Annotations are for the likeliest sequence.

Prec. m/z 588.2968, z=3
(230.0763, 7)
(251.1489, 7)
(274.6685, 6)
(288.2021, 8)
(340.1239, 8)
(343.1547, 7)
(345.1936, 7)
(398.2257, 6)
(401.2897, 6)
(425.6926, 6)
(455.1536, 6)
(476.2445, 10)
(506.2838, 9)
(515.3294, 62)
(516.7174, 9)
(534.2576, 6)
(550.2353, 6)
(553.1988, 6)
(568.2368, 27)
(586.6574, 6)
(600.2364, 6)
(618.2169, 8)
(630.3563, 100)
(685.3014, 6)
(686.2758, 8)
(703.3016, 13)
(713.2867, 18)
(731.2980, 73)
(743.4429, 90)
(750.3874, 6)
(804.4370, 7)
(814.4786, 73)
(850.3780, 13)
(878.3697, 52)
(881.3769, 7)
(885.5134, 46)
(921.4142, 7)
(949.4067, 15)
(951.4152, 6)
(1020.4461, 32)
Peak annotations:
y_2 +LR	288.20
y_3 +L	401.29
y_4 +N	515.33
y_5 +D	630.36
y_6 +L	743.44
y_7 +A	814.48
y_8 +A	885.51
b_2 +LH	251.15
b_5 +SDD	568.24
b_6 +Y	731.30
b_7 +F	878.37
b_8 +A	949.41
b_9 +A	1020.45
b_6-18	713.29
a_6	703.30
a_7	850.38
a_8	921.41
DN internal	230.08
HSD internal	340.12
HSDD internal	455.15
Rank 1: LHSDDYFAALDNLLR [almost certain, 99%]
Modifications: none; Theoretical neutral mass: 1761.8686 Da; Precursor mass error: -0.0 ppm; Backbone bonds with an ion: 10 of 14; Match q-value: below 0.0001; Order taken from the database: L1-H2, S3-D5, L14-R15

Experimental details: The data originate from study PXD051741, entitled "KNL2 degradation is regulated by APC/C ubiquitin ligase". Species: Arabidopsis thaliana. Conditions of this sample: extract: IgG bead affinity purification, in-gel tryptic digest. The sample was digested using trypsin. Spectrometer: maXis.